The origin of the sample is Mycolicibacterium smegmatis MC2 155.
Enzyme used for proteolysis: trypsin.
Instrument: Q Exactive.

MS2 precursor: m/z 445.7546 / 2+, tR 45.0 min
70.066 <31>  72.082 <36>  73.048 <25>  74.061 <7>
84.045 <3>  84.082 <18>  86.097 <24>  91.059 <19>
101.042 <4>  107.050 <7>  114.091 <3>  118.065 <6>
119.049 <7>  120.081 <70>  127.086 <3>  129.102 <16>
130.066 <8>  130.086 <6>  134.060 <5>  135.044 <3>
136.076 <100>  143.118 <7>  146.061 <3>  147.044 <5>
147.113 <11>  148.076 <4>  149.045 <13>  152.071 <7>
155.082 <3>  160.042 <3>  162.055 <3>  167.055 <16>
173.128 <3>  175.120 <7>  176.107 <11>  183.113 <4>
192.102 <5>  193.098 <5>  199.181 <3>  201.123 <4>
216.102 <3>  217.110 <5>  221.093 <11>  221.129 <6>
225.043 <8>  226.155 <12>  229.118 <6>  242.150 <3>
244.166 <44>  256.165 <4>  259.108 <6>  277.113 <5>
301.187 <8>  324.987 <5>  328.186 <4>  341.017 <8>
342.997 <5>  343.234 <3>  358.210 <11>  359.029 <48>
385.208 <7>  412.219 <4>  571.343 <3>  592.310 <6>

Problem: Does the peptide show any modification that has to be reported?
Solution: No modification to report.

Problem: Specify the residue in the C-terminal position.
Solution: Lysine (K).

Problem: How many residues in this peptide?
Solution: Residues: 8.

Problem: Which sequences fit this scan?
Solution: YGVVEVPK, probability 98%

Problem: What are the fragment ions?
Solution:
mz,ion
70.066,imm P
72.082,imm V
84.045,imm E-H2O
84.082,imm K-NH3
129.102,y1-H2O
130.086,y1-NH3
136.076,imm Y
147.113,y1
193.098,a2
221.093,b2
226.155,y2-H2O
244.166,y2
256.165,int(GVV)
328.186,int(VVE)
343.234,y3
385.208,int(GVVE)
571.343,y5

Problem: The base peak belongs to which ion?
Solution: m/z: 136.076 | Ion: imm Y | Description: the immonium ion of tyrosine

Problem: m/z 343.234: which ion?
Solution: m/z: 343.234 | Ion: y3 | Description: the last 3 residues (VPK), charge 1+

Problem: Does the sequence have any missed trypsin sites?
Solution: Zero missed sites.